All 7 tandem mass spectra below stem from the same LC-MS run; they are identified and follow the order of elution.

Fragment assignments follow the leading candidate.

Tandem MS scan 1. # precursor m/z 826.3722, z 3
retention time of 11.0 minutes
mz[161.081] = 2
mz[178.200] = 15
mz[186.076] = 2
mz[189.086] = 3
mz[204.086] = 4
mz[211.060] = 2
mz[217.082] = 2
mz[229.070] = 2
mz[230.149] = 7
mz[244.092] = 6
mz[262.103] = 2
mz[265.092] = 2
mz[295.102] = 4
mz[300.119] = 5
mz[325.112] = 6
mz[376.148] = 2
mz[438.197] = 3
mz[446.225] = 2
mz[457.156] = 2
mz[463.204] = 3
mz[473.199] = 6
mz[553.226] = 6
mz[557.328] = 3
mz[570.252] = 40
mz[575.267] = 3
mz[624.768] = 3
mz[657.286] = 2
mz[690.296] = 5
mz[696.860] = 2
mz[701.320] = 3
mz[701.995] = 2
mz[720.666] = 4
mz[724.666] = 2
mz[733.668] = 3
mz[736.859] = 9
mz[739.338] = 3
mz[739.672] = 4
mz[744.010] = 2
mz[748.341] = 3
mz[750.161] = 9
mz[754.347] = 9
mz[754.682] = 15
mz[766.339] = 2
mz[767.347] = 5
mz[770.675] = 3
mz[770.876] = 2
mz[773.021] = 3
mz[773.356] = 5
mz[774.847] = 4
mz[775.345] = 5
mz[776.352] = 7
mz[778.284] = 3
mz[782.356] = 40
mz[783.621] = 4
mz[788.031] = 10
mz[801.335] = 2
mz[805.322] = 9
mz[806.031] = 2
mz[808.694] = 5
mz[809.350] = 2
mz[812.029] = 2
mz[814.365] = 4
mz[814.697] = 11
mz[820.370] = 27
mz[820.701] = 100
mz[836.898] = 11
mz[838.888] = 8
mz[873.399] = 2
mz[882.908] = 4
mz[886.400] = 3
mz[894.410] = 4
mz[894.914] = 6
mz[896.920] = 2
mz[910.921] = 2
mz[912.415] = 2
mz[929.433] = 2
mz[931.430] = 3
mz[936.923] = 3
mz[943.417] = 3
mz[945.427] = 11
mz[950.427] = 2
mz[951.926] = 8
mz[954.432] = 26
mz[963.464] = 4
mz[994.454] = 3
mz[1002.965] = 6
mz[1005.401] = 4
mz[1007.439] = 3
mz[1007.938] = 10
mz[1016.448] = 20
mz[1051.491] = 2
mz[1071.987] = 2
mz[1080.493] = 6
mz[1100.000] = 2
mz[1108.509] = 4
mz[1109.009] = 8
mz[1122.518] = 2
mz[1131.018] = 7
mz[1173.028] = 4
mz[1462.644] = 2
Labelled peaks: p-NH3(3+) at 820.701, y(5) at 570.252, p-H2O(3+) at 820.370, b(19)(2+) at 954.432, y(20)(2+) at 1016.448, y(22)(3+) isotope at 754.682, y(17)(2+) at 836.898, b(19)-H2O(2+) at 945.427, y(20)-NH3(2+) at 1007.938, y(23)(3+) at 788.031, y(15)(2+) at 736.859, y(22)(3+) at 754.347, b(7) at 805.322, y(19)(2+) at 951.926, b(16)(2+) at 838.888, b(22)(2+) isotope at 1109.009, y(22)(2+) at 1131.018, internal TK at 230.149, y(2)-H2O at 244.092, y(21)(2+) at 1080.493, y(18)(2+) isotope at 894.914, y(5)-NH3 at 553.226, y(4) at 473.199, b(20)(2+) at 1002.965, b(3)-H2O at 300.119, b(15)(2+) isotope at 775.345, b(6) at 690.296, y(18)(2+) at 894.410, b(9) at 1005.401, b(23)(2+) at 1173.028, b(22)(2+) at 1108.509, y(21)(3+) at 720.666, b(15)(2+) at 774.847, b(5) at 575.267, y(19)-NH3(2+) at 943.417, y(20)-H2O(2+) at 1007.439, a(2) at 189.086, internal PPNE at 438.197, b(11)(2+) at 624.768, b(20)-NH3(2+) at 994.454, y(3) at 376.148, b(2) at 217.082, b(21)(2+) at 1051.491, y(9) at 929.433, y(6) at 657.286, b(18)(2+) at 910.921, y(8) at 801.335, b(22)-NH3(2+) at 1100.000, y(2) at 262.103, b(17)-H2O(2+) at 873.399, b(4) at 446.225, y(21)-NH3(2+) at 1071.987
Possible peptides:
  DTTKEDDAESRGSGVKSGSPPNEN (prob. 0.99)
Monoisotopic mass: 2476.0950 Da
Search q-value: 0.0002

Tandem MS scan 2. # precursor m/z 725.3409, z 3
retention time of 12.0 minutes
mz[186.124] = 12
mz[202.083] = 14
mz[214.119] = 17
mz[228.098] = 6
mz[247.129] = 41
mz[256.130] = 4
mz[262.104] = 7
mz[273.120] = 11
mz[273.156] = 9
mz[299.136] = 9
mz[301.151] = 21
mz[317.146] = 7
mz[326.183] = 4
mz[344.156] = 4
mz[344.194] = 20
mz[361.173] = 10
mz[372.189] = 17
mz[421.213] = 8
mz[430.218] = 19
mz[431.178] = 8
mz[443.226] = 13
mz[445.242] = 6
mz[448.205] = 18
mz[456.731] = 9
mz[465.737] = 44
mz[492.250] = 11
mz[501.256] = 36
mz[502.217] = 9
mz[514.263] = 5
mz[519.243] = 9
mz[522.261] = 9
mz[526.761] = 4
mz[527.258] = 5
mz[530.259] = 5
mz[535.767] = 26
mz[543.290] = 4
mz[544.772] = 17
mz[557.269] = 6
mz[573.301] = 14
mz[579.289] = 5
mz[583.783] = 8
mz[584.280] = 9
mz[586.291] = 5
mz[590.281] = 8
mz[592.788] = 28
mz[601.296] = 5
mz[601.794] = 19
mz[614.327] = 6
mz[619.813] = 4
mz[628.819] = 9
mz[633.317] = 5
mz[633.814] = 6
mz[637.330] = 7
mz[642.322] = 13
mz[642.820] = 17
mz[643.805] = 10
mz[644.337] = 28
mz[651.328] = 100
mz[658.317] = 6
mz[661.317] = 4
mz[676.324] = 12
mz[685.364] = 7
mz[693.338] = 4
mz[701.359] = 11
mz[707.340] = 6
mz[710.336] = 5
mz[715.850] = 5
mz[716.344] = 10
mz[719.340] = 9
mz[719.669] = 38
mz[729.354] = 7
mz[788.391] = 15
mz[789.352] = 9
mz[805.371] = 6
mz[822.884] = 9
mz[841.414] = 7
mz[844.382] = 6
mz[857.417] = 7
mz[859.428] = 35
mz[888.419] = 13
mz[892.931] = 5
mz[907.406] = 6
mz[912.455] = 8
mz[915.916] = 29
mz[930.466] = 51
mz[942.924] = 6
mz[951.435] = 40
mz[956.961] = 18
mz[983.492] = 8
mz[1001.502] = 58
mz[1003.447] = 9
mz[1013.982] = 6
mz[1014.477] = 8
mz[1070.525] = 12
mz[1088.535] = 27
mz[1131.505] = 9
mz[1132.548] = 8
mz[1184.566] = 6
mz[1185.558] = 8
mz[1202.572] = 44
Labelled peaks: y(18)(2+) at 951.435, p-NH3(3+) at 719.669, y(17)(2+) at 915.916, b(7)(2+) at 301.151, b(4) at 344.194, b(19)(2+) at 956.961, internal QDK at 372.189, y(8) at 888.419, internal AQDK at 443.226, b(13)(2+) at 643.805, y(15)(2+) at 822.884, b(3) at 273.156, y(7) at 789.352, p-H2O(3+) at 719.340, y(10) at 1131.505, b(11)(2+) at 522.261, y(9) at 1003.447, b(20)(2+) isotope at 1014.477, b(8) at 729.354, y(2) at 262.104, b(17)(2+) at 857.417, y(17)-NH3(2+) at 907.406, y(18)-NH3(2+) at 942.924, b(9) at 844.382, b(20)(2+) at 1013.982, b(7) at 601.296, b(6) at 530.259, b(18)(2+) at 892.931, b(12)(2+) at 586.291, b(3)-NH3 at 256.130, b(14)(2+) at 693.338, b(4)-H2O at 326.183
Possible peptides:
  SGKAGEAQDKAQDVGRDAQNE (prob. 0.99)
Monoisotopic mass: 2172.9996 Da
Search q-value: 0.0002
Likely also present: GSTAKQAGSAAASNVE [z=2] - y(2) at 247.129, b(4) at 317.146, y(3) at 361.173, b(5) at 445.242, y(4) at 448.205, y(5) at 519.243, b(6) at 573.301, y(6) at 590.281, b(7) at 644.337, y(7) at 661.317, b(8) at 701.359, b(9) at 788.391, y(9) at 805.371, b(10) at 859.428, b(11) at 930.466, b(12) at 1001.502, b(13) at 1088.535, b(14) at 1202.572

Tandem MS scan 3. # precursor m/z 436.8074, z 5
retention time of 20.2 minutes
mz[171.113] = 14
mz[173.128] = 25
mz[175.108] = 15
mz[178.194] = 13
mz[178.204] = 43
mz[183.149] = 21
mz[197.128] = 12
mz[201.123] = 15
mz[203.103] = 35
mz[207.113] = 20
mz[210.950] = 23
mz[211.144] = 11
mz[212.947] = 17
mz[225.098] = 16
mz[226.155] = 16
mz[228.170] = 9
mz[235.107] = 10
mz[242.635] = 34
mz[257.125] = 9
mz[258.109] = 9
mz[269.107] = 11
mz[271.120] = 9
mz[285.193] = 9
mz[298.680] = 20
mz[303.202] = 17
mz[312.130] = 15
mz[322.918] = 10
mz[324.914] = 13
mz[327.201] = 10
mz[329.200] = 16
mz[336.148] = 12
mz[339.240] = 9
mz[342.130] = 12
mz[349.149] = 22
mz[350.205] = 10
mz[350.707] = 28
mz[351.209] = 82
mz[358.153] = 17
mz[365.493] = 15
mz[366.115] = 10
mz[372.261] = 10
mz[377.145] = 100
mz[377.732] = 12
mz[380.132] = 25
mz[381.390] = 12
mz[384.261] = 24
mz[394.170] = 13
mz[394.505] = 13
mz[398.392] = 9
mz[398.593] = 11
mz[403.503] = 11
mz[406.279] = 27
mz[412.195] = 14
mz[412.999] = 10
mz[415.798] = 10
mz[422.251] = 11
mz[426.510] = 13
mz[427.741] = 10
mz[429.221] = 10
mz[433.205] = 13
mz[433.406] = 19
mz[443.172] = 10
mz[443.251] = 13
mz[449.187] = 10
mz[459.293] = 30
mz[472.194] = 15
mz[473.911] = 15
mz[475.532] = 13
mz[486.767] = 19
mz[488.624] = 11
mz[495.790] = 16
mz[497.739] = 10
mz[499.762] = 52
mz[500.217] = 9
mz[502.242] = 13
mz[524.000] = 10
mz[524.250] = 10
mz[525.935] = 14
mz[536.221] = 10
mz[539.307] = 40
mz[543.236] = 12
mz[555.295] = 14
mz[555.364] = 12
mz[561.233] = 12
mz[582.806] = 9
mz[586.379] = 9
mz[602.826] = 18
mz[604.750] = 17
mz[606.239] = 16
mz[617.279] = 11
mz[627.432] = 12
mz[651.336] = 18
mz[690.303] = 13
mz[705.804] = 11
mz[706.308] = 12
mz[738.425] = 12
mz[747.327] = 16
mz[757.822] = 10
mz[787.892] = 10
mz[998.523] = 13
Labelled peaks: y(5) at 459.293, y(4)-H2O at 384.261, y(6)(2+) at 298.680, y(10)(2+) at 486.767, p-NH3(5+) at 433.406, b(10)(2+) at 604.750, y(3) at 303.202, b(5) at 606.239, y(2) at 175.108, b(3) at 312.130, b(8)(2+) at 472.194, y(11)(2+) at 555.295, y(9)(2+) at 443.251, p-H2O(5+) at 433.205, y(8) at 738.425, b(10)(3+) at 403.503, b(9)(2+) at 536.221, b(4) at 443.172, y(15)(2+) at 787.892, y(3)-H2O at 285.193
Possible peptides:
  SSHMYHEAQHSFAAHGVKVG (prob. 0.99)
Monoisotopic mass: 2179.0018 Da
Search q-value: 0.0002

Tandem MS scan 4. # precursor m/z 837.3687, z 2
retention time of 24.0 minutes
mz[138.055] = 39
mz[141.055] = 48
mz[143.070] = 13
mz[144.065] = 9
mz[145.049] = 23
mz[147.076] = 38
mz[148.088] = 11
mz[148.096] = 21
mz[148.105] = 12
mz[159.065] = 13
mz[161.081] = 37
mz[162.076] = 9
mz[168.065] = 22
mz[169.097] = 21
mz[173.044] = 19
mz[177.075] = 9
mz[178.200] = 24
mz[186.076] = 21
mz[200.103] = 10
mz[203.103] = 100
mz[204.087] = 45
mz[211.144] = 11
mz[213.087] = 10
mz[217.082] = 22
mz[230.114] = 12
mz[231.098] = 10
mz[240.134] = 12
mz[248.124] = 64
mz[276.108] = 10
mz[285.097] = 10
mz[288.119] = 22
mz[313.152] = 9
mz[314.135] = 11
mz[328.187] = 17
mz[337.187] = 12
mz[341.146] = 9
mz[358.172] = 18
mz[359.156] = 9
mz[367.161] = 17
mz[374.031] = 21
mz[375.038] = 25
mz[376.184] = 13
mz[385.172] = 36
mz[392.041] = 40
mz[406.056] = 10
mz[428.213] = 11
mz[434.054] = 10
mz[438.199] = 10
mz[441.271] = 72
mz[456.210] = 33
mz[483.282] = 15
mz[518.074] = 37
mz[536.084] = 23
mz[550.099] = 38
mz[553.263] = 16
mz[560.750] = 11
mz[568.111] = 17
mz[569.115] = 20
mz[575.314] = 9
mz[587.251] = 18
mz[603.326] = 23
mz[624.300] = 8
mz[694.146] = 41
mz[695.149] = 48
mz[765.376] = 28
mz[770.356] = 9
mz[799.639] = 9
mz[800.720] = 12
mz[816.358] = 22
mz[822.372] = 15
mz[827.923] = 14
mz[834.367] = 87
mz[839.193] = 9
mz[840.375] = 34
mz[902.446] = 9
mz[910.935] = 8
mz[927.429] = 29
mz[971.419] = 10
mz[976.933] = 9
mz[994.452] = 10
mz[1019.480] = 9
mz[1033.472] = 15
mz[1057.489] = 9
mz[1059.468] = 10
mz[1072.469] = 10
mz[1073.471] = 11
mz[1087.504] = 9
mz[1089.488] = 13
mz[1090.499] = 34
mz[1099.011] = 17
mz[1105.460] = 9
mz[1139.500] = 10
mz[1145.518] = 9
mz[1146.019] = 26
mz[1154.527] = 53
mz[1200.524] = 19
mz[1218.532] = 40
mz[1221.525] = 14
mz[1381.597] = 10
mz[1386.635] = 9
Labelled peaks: y(7) at 834.367, y(2) at 248.124, y(11) at 1218.532, y(1) at 147.076, b(4) at 385.172, b(9) at 840.375, b(5) at 456.210, b(3) at 288.119, b(2) at 217.082, y(7)-H2O at 816.358, y(11)-H2O at 1200.524, y(3)-H2O at 358.172, internal PETMQ at 587.251, b(4)-H2O at 367.161, b(6) at 553.263, y(3) at 376.184, internal APA at 240.134, y(2)-H2O at 230.114, internal APAP at 337.187, a(5) at 428.213, internal SEP at 314.135, y(2)-NH3 at 231.098, b(5)-H2O at 438.199, y(3)-NH3 at 359.156, y(13) at 1386.635, b(7) at 624.300
Possible peptides:
  TDAPAPASEPETMQTQ (prob. 0.99)
Monoisotopic mass: 1672.7250 Da
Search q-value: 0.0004

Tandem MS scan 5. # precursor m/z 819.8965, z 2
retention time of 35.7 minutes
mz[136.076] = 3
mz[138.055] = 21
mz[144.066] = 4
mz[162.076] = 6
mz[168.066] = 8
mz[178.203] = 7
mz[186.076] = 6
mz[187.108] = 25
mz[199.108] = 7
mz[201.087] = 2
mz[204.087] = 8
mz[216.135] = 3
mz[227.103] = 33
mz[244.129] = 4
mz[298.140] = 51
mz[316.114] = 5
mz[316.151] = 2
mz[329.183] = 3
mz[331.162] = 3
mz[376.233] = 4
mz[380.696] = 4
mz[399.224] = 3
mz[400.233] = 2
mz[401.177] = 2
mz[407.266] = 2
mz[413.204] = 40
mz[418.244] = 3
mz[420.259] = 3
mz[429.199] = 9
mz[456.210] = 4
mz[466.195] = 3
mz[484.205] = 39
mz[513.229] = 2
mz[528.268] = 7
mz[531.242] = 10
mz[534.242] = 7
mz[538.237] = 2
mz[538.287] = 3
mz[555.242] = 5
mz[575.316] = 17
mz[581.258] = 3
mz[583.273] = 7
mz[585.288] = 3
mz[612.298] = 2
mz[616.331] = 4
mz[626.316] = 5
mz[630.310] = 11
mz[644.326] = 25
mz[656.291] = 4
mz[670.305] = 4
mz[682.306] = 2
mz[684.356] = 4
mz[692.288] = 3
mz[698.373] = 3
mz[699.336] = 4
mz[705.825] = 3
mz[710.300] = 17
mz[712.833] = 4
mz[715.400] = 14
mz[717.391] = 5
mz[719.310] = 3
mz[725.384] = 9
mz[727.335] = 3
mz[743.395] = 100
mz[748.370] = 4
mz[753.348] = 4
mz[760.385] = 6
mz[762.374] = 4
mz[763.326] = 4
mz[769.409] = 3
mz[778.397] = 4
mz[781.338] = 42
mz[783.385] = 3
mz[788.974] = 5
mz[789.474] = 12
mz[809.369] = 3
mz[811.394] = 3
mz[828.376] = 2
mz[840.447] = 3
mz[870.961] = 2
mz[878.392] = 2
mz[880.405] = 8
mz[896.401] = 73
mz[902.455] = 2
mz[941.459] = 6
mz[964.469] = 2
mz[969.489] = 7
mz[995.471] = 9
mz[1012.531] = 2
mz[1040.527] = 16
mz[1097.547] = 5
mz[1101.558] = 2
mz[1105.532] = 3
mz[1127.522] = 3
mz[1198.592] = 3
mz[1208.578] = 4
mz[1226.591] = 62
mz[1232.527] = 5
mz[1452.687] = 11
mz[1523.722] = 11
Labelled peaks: b(7) at 743.395, y(9) at 896.401, b(12) at 1226.591, y(3)-H2O at 298.140, y(8)-H2O at 781.338, y(4) at 413.204, internal PEAGE at 484.205, internal PE at 227.103, y(2) at 187.108, b(6) at 644.326, b(10) at 1040.527, a(7) at 715.400, b(14) at 1452.687, b(15) at 1523.722, b(5) at 531.242, y(10) at 995.471, b(7)-H2O at 725.384, internal DAEI at 429.199, b(2)-NH3 at 199.108, b(9) at 969.489, internal DAE at 316.114, b(11) at 1097.547, b(6)-H2O at 626.316, a(6) at 616.331, b(12)-H2O at 1208.578, internal KD at 244.129, y(7) at 670.305, y(6)-H2O at 581.258, b(3) at 331.162, a(12) at 1198.592, b(2) at 216.135, b(8) at 840.447, a(10) at 1012.531, y(3) at 316.151, b(5)-H2O at 513.229, internal AE at 201.087, y(9)-H2O at 878.392
Possible peptides:
  SKDAEIVPEAGEPEAP (prob. 0.99)
Monoisotopic mass: 1637.7784 Da
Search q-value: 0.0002

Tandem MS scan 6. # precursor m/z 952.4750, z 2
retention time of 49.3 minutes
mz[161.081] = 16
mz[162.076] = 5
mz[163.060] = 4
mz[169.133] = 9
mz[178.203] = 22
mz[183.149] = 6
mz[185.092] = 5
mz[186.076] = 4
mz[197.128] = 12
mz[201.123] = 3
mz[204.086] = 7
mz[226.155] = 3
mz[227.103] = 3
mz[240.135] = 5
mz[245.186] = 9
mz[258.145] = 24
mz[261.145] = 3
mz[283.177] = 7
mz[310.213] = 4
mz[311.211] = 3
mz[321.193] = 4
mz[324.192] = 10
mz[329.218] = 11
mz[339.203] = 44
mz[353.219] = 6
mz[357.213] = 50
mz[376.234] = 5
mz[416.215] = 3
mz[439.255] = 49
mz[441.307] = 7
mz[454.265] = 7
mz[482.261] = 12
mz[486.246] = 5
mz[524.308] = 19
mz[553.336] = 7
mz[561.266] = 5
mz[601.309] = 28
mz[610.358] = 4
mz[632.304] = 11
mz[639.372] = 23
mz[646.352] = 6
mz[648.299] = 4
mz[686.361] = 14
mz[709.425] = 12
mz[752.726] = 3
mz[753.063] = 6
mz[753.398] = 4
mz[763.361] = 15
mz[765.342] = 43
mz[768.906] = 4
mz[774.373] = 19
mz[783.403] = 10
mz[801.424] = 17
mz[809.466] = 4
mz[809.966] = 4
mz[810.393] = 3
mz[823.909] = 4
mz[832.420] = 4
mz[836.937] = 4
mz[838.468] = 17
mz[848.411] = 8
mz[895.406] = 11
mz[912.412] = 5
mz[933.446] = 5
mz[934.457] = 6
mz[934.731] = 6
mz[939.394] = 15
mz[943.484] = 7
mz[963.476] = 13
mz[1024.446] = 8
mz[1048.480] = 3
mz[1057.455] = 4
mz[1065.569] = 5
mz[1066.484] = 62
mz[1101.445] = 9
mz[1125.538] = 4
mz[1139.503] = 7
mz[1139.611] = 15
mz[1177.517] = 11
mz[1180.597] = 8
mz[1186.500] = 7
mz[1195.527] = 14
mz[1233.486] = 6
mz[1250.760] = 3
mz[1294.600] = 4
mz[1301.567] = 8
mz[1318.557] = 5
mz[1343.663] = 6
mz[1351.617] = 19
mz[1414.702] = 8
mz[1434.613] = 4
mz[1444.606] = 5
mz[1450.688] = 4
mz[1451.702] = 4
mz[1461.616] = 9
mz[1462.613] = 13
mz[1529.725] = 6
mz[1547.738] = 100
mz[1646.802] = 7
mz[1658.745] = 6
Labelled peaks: y(15) at 1547.738, y(10) at 1066.484, b(3) at 357.213, b(3)-H2O at 339.203, y(7) at 765.342, b(2) at 258.145, y(15)(2+) at 774.373, y(13) at 1351.617, b(8) at 838.468, b(11) at 1139.611, y(11) at 1195.527, b(7) at 709.425, internal VP at 197.128, internal PVGVE at 482.261, internal PGKDYA at 632.304, y(11)-H2O at 1177.517, a(3) at 329.218, internal VP-CO at 169.133, b(5) at 553.336, internal PGK at 283.177, b(4) at 454.265, y(16) at 1646.802, internal VPVG at 353.219, y(15)-H2O at 1529.725, b(2)-H2O at 240.135, y(8) at 912.412, internal PGKDY at 561.266, b(6) at 610.358, b(15)(2+) at 768.906, y(14) isotope at 1451.702, y(14) at 1450.688, y(16)(2+) at 823.909, y(12) at 1294.600, internal EP at 227.103, y(10)-H2O at 1048.480
Possible peptides:
  [Acetyl]-SKVPVGVEPGFPGKDYAD (prob. 0.99)
Monoisotopic mass: 1902.9363 Da
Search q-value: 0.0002

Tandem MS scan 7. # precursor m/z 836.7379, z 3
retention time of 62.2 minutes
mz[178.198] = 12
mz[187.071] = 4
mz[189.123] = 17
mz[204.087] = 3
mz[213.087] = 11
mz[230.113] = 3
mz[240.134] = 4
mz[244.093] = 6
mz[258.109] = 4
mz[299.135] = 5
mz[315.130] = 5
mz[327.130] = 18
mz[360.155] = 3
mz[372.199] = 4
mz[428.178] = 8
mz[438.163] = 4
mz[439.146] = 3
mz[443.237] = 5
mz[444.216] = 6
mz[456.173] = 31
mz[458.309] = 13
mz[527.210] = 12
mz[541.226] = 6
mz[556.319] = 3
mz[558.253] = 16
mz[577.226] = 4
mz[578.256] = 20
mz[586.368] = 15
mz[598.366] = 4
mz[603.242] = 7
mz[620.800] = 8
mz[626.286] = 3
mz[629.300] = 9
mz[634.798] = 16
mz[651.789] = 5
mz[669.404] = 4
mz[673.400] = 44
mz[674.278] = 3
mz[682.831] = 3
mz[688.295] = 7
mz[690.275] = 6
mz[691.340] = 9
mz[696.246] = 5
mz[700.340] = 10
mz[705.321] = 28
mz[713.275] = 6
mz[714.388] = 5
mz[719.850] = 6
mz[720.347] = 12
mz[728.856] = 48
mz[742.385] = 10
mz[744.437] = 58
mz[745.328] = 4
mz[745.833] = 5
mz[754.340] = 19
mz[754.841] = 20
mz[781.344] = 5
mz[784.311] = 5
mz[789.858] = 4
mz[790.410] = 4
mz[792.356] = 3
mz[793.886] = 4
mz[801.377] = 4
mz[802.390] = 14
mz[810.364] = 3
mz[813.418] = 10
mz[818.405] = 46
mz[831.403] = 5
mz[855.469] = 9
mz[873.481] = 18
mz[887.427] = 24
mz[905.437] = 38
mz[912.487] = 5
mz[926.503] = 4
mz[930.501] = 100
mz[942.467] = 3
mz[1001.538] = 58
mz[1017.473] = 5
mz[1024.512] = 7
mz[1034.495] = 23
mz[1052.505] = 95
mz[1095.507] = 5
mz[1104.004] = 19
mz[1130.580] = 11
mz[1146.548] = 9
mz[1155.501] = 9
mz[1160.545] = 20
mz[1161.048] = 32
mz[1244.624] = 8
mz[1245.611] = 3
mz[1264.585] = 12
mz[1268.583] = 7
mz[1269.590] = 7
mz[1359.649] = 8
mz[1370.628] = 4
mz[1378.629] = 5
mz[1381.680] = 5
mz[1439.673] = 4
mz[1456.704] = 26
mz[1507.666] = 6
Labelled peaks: y(9) at 930.501, b(9) at 1052.505, y(10) at 1001.538, y(7) at 744.437, y(14)(2+) at 728.856, b(7) at 818.405, y(6) at 673.400, b(8) at 905.437, b(21)(2+) isotope at 1161.048, internal PDNE at 456.173, b(6) at 705.321, y(14) at 1456.704, b(8)-H2O at 887.427, b(9)-H2O at 1034.495, b(21)(2+) at 1160.545, b(13)(2+) isotope at 754.841, b(20)(2+) at 1104.004, b(13)(2+) at 754.340, internal PDN at 327.130, y(8) at 873.481, y(2) at 189.123, b(5) at 558.253, y(5) at 586.368, y(15)(2+) at 802.390, y(4) at 458.309, internal PDNEA at 527.210, y(14)-NH3(2+) at 720.347, b(11) at 1264.585, internal PD at 213.087, y(11) at 1130.580, y(8)-H2O at 855.469, y(12) at 1244.624, y(13) at 1359.649, b(6)-NH3 at 688.295, a(9) at 1024.512, b(13) at 1507.666, internal NE at 244.093, b(5)-NH3 at 541.226, y(14)-H2O(2+) at 719.850, b(8)-H2O(2+) at 444.216, b(14)-NH3(2+) at 781.344, internal NEA at 315.130, b(12) at 1378.629, b(13)-NH3(2+) at 745.833, y(9)-H2O at 912.487, internal ASQR at 443.237, b(7)-NH3 at 801.377, internal EAG at 258.109, internal GE at 187.071, internal SQR at 372.199, a(7) at 790.410, b(2)-H2O at 240.134, y(14)-NH3 at 1439.673, b(14)(2+) at 789.858, b(13)-H2O(2+) at 745.328, internal FPD at 360.155
Possible peptides:
  KEDNAFLSFPDNEAGEASQRILG (prob. 0.99)
Monoisotopic mass: 2507.1928 Da
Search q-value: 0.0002

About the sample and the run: Sample organism: Physcomitrium patens. Peptidomic mass spectrometry of the moss Physcomitrella patens was used to validate translation of small open reading frames predicted in long non-coding RNAs. Keep in mind that nobody digested this sample with a protease before measuring it. The measurements used Q Exactive HF as the mass spectrometer and HCD for fragmentation.